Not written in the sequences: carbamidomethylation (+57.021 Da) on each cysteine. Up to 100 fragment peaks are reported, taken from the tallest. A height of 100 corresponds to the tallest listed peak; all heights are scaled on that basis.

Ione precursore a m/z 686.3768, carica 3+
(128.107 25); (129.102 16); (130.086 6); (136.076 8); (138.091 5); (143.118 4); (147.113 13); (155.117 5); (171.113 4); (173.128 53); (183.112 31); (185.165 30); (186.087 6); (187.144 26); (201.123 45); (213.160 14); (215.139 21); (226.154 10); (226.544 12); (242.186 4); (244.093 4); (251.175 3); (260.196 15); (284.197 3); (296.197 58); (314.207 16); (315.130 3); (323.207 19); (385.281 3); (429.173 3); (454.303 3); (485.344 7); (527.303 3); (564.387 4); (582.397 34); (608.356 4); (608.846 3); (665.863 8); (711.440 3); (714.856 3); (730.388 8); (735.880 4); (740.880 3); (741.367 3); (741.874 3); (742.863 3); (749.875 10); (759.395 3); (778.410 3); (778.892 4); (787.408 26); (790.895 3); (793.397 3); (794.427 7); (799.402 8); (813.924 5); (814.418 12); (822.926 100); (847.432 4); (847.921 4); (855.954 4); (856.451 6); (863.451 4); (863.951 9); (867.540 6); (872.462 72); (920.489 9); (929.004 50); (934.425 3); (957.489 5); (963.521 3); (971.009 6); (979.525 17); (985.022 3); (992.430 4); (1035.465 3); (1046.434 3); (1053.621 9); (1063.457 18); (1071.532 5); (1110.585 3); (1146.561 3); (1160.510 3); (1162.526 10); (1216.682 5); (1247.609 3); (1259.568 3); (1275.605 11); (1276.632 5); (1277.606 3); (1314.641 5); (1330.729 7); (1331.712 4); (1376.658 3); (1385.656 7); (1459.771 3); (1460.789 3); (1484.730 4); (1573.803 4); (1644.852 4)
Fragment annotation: 147.113 (y1), 260.196 (y2), 485.344 (y4), 582.397 (y5), 711.440 (y6), 867.540 (y7), 1053.621 (y8), 1216.682 (y9), 608.846 (y9++), 1330.729 (y10), 665.863 (y10++), 1459.771 (y11), 730.388 (y11++), 1573.803 (y12), 787.408 (y12++), 1644.852 (y13), 822.926 (y13++), 872.462 (y14++), 929.004 (y15++), 979.525 (y16++), 201.123 (b2), 314.207 (b3), 129.102 (y1-H2O), 130.086 (y1-NH3), 242.186 (y2-H2O), 778.410 (y12-H2O++), 778.892 (y12-NH3++), 813.924 (y13-H2O++), 814.418 (y13-NH3++), 863.451 (y14-H2O++), 863.951 (y14-NH3++), 920.489 (y15-NH3++), 971.009 (y16-NH3++), 183.112 (b2-H2O), 296.197 (b3-H2O), 173.128 (a2), 143.118 (internal VA-CO), 171.113 (internal VA), 185.165 (internal LV-CO), 186.087 (internal AN), 187.144 (internal TL-CO), 213.160 (internal LV), 215.139 (internal TL), 226.154 (internal PK), 244.093 (internal NE), 284.197 (internal LVA), 315.130 (internal ANE), 323.207 (internal PPK), 429.173 (internal ANEN), 136.076 (Imm-Y)
First choice: VTLVANENYWREPPKLK (confidence 99%)
PTMs: none
Precursor error: -1.0 ppm
Backbone bonds with an ion: 15 of 16
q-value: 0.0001
Protein: ABC-type dipeptide transport system, periplasmic component (Ferpe_0761, H9UBI5)
Protein positions: 269-285
Neutral mass: 2056.109 Da

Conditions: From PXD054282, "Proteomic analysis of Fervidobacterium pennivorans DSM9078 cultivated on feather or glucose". The analysed material came from Fervidobacterium pennivorans DSM 9078. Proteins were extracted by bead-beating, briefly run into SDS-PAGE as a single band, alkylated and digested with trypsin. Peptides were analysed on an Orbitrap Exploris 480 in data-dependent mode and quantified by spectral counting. Sample conditions: strain: DSM 9078; genome: CP003260. Proteins were cut into peptides with trypsin. Instrument = Orbitrap Exploris 480.